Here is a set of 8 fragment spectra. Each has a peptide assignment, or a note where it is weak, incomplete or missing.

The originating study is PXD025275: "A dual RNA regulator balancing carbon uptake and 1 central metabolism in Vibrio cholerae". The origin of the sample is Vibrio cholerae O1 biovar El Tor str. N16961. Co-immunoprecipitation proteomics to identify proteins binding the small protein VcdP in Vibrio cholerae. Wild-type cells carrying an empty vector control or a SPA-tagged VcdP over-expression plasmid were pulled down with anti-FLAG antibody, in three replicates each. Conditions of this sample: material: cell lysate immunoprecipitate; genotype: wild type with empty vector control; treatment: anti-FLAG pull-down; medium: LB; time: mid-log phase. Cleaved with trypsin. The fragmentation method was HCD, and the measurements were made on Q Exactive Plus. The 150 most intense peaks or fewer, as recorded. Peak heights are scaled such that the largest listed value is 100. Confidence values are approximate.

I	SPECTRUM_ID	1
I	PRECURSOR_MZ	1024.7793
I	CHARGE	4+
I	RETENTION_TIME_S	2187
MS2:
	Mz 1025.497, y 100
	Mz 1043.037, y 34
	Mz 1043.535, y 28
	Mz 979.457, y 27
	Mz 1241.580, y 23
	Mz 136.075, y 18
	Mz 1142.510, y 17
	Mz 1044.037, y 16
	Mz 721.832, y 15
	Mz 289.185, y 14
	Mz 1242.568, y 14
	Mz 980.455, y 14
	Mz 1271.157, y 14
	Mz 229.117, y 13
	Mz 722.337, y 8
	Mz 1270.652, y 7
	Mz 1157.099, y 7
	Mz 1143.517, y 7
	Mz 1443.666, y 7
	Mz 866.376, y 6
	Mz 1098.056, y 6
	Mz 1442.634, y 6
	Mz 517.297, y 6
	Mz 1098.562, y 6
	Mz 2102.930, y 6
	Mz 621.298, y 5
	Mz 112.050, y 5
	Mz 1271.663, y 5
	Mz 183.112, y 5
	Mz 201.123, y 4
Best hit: LHGHEEYIYVSGGIVEVQPGTATVLADTAIRGEDLDAAK picked at isotope +1
Estimated confidence: weak
Not ruled out: none in contention
Identified fragments: 136.075: imm(Y) | 201.123: y2-NH3 | 229.117: internal VE | 289.185: y3 | 517.297: y5 | 621.298: b10++ | 721.832: b13++ | 722.337: b13++ isotope | 866.376: b7 | 979.457: b8 | 980.455: b8 isotope | 1043.037: y21++ | 1043.535: y21++ isotope | 1044.037: y21++ 2nd isotope | 1098.056: y22-H2O++ | 1098.562: y22-H2O++ isotope | 1142.510: b9 | 1143.517: b9 isotope | 1241.580: b10 | 1270.652: y25++ | 1271.157: y25++ isotope | 1271.663: y25++ 2nd isotope

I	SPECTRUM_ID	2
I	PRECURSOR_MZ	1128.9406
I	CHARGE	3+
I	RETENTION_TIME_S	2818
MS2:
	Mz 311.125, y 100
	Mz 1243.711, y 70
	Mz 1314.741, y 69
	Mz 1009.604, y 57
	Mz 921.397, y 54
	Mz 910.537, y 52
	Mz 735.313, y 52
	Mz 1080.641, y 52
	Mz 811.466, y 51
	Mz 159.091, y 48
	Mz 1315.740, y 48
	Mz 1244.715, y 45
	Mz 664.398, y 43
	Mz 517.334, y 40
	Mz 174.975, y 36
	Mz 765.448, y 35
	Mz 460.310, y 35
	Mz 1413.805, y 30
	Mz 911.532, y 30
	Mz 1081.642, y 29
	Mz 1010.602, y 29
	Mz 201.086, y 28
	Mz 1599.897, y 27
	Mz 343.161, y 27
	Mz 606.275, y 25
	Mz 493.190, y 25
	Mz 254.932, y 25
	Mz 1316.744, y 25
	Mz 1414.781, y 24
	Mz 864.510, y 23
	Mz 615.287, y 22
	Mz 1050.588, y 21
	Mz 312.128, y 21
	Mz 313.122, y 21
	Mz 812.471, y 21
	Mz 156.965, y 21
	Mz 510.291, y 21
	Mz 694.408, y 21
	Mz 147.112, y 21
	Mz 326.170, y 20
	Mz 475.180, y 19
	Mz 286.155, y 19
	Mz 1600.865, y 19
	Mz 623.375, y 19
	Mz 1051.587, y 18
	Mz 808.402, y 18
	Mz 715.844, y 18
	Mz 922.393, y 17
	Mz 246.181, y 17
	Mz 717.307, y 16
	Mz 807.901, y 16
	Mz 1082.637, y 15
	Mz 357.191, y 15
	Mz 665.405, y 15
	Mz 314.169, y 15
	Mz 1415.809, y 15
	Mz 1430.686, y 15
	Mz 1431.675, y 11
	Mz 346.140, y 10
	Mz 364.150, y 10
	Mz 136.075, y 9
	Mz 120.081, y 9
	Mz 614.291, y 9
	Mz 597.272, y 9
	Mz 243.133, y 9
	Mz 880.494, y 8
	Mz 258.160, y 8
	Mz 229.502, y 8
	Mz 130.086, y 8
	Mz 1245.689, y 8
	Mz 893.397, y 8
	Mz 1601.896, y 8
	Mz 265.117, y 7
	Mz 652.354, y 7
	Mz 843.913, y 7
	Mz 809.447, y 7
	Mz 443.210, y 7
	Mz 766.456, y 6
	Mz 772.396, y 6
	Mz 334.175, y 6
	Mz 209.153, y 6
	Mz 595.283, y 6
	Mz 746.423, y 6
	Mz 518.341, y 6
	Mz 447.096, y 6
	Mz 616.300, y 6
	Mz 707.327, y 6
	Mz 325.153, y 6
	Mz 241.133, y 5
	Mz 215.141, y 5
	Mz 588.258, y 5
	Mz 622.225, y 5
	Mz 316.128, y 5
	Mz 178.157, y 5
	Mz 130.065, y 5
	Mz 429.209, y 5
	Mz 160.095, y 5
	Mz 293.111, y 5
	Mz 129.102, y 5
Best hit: EYAELEWPIDIAIAAVWVAYAVVFFGTLVK picked at isotope +1
Estimated confidence: very strong
Not ruled out: none in contention
Chemical formula: C167H243N33O42; Backbone bonds with an ion: 20 of 29; Source protein: cytochrome-c oxidase (VC_1442, Q9KS19); Residues: 126-155
Identified fragments: 120.081: imm(F) | 129.102: y1-H2O | 130.086: y1-NH3 | 136.075: imm(Y) | 147.112: y1 | 159.091: imm(W) | 160.095: imm(W) isotope | 201.086: internal AE | 243.133: internal EL | 246.181: y2 | 258.160: internal VW-CO | 265.117: a2 | 286.155: internal VW | 293.111: b2 | 314.169: internal AEL | 316.128: internal EW | 326.170: internal PID | 334.175: internal VAY | 346.140: b3-H2O | 357.191: internal AVW | 364.150: b3 | 429.209: internal LEW | 443.210: internal AELE | 460.310: y4 | 475.180: b4-H2O | 493.190: b4 | 510.291: internal PIDIA | 517.334: y5 | 518.341: y5 isotope | 588.258: b5-H2O | 606.275: b5 | 623.375: internal PIDIAI | 664.398: y6 | 665.405: y6 isotope | 707.327: a6 | 717.307: b6-H2O | 735.313: b6 | 811.466: y7 | 812.471: y7 isotope | 893.397: a7 | 910.537: y8 | 911.532: y8 isotope | 921.397: b7 | 922.393: b7 isotope | 1009.604: y9 | 1010.602: y9 isotope | 1080.641: y10 | 1081.642: y10 isotope | 1082.637: y10 2nd isotope | 1243.711: y11 | 1244.715: y11 isotope | 1314.741: y12 | 1315.740: y12 isotope | 1316.744: y12 2nd isotope | 1413.805: y13 | 1430.686: b12 | 1599.897: y14

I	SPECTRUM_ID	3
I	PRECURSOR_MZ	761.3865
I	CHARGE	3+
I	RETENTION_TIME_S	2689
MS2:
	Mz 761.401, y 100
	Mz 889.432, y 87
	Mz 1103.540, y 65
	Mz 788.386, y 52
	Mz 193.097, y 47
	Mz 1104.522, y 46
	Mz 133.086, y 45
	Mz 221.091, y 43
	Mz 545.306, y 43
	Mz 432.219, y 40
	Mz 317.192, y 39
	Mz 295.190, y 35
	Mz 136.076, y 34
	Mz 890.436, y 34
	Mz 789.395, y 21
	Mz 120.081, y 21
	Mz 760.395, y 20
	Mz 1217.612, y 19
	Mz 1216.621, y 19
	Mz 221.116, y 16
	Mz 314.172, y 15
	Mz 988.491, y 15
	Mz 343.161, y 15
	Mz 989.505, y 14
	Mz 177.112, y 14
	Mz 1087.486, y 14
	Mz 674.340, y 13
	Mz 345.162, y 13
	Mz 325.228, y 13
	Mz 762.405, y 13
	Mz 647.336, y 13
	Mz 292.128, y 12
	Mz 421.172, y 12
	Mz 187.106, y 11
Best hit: GYAELLTSMVIDVTNELDAAR picked at isotope +1
Estimated confidence: very strong
Not ruled out: none in contention
Chemical formula: C98H161N25O35S; Backbone bonds with an ion: 13 of 20; Source protein: Adenylosuccinate synthetase (purA, Q9KNX8); Residues: 193-213
Identified fragments: 136.076: imm(Y) | 193.097: a2 | 221.091: b2 | 292.128: b3 | 314.172: internal AEL | 317.192: y3 | 421.172: b4 | 432.219: y4 | 545.306: y5 | 647.336: b6 | 674.340: y6 | 788.386: y7 | 789.395: y7 isotope | 889.432: y8 | 890.436: y8 isotope | 988.491: y9 | 1103.540: y10 | 1216.621: y11

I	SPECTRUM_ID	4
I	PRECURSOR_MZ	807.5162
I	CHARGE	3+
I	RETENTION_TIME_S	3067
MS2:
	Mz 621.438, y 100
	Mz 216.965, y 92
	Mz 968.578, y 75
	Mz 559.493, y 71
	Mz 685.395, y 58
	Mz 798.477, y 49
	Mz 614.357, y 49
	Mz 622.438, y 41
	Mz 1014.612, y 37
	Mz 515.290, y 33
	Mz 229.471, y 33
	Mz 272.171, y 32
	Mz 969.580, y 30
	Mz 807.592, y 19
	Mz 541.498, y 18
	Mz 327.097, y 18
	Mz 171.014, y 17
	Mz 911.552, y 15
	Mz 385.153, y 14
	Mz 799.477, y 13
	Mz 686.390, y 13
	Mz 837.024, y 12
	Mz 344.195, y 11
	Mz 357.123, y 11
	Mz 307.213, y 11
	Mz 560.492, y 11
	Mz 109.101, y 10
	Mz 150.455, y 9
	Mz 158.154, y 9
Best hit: FTLIELVVVIVILGILAVTAAPR
Estimated confidence: strong
Not ruled out: none in contention
Chemical formula: C117H202N26O28; Precursor mass error: +3.5 ppm; Backbone bonds with an ion: 8 of 22; Source protein: MSHA pilin protein MshA (VC_0409, H9L4Q5); Residues: 10-32
Identified fragments: 272.171: y2 | 344.195: b3-H2O | 515.290: y5 | 614.357: y6 | 685.395: y7 | 798.477: y8 | 799.477: y8 isotope | 911.552: y9 | 968.578: y10 | 969.580: y10 isotope | 1014.612: b9

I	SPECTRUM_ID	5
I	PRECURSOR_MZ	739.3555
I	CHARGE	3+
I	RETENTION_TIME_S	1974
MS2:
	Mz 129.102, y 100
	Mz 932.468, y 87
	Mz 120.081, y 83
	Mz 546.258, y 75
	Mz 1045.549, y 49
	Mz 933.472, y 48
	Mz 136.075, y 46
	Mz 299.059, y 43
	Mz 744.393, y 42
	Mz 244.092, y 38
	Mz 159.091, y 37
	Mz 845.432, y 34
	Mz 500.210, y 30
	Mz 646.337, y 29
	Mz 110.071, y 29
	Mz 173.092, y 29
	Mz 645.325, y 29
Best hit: DQQQWSGNVQLSTVVQENR
Estimated confidence: strong
Not ruled out: none in contention
Chemical formula: C92H146N30O34; Precursor mass error: -7.7 ppm; Backbone bonds with an ion: 8 of 18; Source protein: Iron-regulated outer membrane virulence protein (irgA, P0C6R0); Residues: 164-182
Identified fragments: 159.091: imm(W) | 244.092: b2 | 500.210: b4 | 546.258: y4 | 645.325: y5 | 744.393: y6 | 845.432: y7 | 932.468: y8 | 933.472: y8 isotope | 1045.549: y9

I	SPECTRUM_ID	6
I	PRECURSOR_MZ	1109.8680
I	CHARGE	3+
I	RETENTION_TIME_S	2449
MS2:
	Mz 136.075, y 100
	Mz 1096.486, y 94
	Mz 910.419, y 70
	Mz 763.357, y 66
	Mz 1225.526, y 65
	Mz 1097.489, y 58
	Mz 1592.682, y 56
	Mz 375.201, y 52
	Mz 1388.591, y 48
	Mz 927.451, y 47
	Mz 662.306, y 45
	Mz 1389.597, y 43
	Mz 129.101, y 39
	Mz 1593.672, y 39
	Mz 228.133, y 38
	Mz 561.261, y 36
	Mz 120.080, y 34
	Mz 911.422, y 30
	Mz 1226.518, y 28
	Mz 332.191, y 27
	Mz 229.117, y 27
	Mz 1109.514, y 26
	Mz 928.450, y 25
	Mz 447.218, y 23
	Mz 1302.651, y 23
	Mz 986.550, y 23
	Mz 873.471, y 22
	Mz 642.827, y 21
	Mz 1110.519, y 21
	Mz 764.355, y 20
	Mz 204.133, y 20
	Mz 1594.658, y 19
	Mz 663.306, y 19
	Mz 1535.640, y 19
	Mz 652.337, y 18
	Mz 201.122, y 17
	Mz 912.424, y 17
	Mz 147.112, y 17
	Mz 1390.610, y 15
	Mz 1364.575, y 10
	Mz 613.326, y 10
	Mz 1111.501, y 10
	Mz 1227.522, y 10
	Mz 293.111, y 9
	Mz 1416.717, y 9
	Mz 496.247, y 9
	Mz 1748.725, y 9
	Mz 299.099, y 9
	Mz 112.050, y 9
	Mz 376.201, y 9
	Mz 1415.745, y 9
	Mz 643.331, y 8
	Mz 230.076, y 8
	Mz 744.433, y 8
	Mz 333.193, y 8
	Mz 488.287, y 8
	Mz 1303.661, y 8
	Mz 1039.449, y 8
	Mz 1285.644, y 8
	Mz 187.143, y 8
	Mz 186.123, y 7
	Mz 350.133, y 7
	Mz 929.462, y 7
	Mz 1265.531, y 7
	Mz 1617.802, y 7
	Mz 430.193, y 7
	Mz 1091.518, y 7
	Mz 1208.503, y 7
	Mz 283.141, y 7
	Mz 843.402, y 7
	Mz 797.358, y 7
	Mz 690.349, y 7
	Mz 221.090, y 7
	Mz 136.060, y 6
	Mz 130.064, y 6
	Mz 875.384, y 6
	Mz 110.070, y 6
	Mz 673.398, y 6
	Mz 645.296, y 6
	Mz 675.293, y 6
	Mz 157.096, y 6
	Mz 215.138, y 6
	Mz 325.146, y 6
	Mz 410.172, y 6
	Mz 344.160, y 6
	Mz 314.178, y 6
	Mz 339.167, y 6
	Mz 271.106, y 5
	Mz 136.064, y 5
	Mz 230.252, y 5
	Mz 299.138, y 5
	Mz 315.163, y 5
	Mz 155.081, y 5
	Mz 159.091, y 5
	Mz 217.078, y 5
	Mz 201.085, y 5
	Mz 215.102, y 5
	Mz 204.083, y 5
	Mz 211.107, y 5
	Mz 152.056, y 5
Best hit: LNFLGKAEINDSLYGVGFYEGEFTTNDQGK picked at isotope +1
Estimated confidence: very strong
Not ruled out: none in contention
Chemical formula: C150H220N36O50; Backbone bonds with an ion: 23 of 29; Source protein: Outer membrane protein U (ompU, P0C6Q6); Residues: 68-97
Identified fragments: 120.080: imm(F) | 129.101: y1-H2O | 136.075: imm(Y) | 147.112: y1 | 157.096: internal GV | 186.123: y2-H2O | 201.085: internal AE | 201.122: internal SL | 204.133: y2 | 211.107: b2-NH3 | 221.090: internal YG | 228.133: b2 | 230.076: internal ND | 293.111: internal YE | 314.178: y3-H2O | 315.163: y3-NH3 | 332.191: y3 | 333.193: y3 isotope | 350.133: internal YEG | 375.201: b3 | 430.193: y4-NH3 | 447.218: y4 | 488.287: b4 | 561.261: y5 | 642.827: b12-H2O++ | 643.331: b12-H2O++ isotope | 662.306: y6 | 663.306: y6 isotope | 673.398: b6 | 744.433: b7 | 763.357: y7 | 764.355: y7 isotope | 873.471: b8 | 910.419: y8 | 911.422: y8 isotope | 912.424: y8 2nd isotope | 986.550: b9 | 1039.449: y9 | 1096.486: y10 | 1097.489: y10 isotope | 1208.503: y11-NH3 | 1225.526: y11 | 1226.518: y11 isotope | 1227.522: y11 2nd isotope | 1285.644: b12-NH3 | 1302.651: b12 | 1303.661: b12 isotope | 1388.591: y12 | 1389.597: y12 isotope | 1390.610: y12 2nd isotope | 1415.745: b13 | 1535.640: y13 | 1592.682: y14 | 1617.802: b15-H2O

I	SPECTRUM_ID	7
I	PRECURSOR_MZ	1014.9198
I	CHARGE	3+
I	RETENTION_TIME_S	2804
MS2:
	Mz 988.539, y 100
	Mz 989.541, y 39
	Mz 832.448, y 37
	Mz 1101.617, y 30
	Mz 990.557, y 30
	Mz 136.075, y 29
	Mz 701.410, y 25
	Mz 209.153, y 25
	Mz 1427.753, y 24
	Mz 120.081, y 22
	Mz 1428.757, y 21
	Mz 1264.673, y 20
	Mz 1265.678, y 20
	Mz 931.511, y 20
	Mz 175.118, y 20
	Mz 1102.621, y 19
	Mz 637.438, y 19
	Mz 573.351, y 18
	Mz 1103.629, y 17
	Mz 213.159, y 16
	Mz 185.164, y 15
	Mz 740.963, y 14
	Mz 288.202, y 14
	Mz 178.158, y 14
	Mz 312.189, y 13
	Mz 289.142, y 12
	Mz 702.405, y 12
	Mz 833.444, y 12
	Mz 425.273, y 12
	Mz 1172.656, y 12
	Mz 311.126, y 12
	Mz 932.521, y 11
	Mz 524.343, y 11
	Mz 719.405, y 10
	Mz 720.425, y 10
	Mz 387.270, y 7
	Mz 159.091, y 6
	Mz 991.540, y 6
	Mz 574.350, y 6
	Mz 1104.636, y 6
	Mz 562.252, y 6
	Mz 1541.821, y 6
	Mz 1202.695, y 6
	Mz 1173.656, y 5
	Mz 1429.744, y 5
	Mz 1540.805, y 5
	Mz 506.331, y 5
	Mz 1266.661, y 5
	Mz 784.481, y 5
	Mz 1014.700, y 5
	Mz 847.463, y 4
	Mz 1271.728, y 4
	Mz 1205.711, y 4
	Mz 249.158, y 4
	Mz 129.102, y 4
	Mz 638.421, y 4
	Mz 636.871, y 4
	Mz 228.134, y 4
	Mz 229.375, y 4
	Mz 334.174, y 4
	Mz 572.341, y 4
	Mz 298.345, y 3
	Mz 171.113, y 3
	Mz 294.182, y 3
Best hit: VLPTLIFFSALISVLYYLGVMQWVIR picked at isotope +1
Estimated confidence: very strong
Not ruled out: none in contention
Chemical formula: C151H233N31O33S; Backbone bonds with an ion: 17 of 25; Source protein: Nucleoside permease (VC_2352, Q9KPL5); Residues: 101-126
Identified fragments: 120.081: imm(F) | 136.075: imm(Y) | 159.091: imm(W) | 171.113: internal LG | 175.118: y1 | 185.164: a2 | 213.159: b2 | 288.202: y2 | 294.182: internal LPT-H2O | 312.189: internal LPT | 334.174: internal YLG | 387.270: y3 | 425.273: internal LPTL | 506.331: b5-H2O | 524.343: b5 | 572.341: internal PTLIF | 573.351: y4 | 574.350: y4 isotope | 637.438: b6 | 701.410: y5 | 784.481: b7 | 832.448: y6 | 833.444: y6 isotope | 931.511: y7 | 932.521: y7 isotope | 988.539: y8 | 989.541: y8 isotope | 1101.617: y9 | 1102.621: y9 isotope | 1103.629: y9 2nd isotope | 1104.636: y9 3rd isotope | 1202.695: b11 | 1264.673: y10 | 1265.678: y10 isotope | 1427.753: y11 | 1428.757: y11 isotope | 1540.805: y12 | 1541.821: y12 isotope

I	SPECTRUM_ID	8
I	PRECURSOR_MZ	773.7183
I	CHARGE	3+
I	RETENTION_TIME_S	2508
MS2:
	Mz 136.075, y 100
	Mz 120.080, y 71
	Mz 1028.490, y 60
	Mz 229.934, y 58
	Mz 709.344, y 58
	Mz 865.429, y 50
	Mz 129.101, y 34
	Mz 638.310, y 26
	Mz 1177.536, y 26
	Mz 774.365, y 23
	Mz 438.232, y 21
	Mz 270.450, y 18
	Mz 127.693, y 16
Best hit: YGIVGVEMEAAGIYGVAAEYGAK picked at isotope +1
Estimated confidence: strong
Not ruled out: none in contention
Chemical formula: C105H160N24O33S; Backbone bonds with an ion: 6 of 22; Source protein: Purine nucleoside phosphorylase DeoD-type 1 (deoD1, Q9KPM0); Residues: 174-196
Identified fragments: 129.101: y1-H2O | 136.075: imm(Y) | 438.232: y4 | 638.310: y6 | 709.344: y7 | 865.429: y9 | 1028.490: y10 | 1177.536: b12